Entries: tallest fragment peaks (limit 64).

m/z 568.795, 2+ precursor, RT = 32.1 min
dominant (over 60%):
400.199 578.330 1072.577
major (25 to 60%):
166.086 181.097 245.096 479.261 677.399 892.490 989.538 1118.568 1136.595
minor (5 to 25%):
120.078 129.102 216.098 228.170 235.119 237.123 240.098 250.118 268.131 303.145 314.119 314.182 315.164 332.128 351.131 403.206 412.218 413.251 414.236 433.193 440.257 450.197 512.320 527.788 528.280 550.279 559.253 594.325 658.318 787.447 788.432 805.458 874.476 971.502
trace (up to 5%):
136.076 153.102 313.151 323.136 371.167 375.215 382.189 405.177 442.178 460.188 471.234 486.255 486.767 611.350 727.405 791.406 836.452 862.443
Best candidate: M(+15.99)PSQVVKGGAF
Estimated probability: 0.99
Close rivals: none found
Elemental formula: C50H81N13O15S; Share of listed intensity explained: 51%; Backbone bonds with an ion: 8 of 10; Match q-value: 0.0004; Protein's organism: Homo sapiens; Measured neutral mass: 1135.575 Da; Order not shown by the fragments: K7-G9
Peaks accounted for: 166.086 is y1 | 181.097 is b2-CH4SO | 216.098 is internal-SQ | 228.170 is internal-VK | 237.123 is y2 | 245.096 is b2 | 268.131 is b3-CH4SO | 313.151 is internal-PSQ | 314.119 is b3-H2O | 314.182 is internal-KGGA | 315.164 is internal-SQV | 332.128 is b3 | 412.218 is internal-PSQV | 414.236 is internal-SQVV | 442.178 is b4-H2O | 460.188 is b4 | 479.261 is y5 | 486.255 is b10++ | 486.767 is y10-NH3++ | 559.253 is b5 | 578.330 is y6 | 594.325 is b6-CH4SO | 658.318 is b6 | 677.399 is y7 | 788.432 is y8-NH3 | 805.458 is y8 | 874.476 is y9-H2O | 892.490 is y9 | 971.502 is b10 | 989.538 is y10

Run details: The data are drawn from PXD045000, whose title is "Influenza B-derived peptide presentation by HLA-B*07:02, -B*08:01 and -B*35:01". The sample was obtained from Homo sapiens. Conditions of this sample: strain: C1R.B*35:01; material: B-lymphoblastoid cells; genotype: transfected with HLA-B*35:01; treatment: uninfected; extract: HLA class I peptides immunopurified with W6/32 antibody; fraction: pool 5. Protease: none. Which instrument? Q Exactive.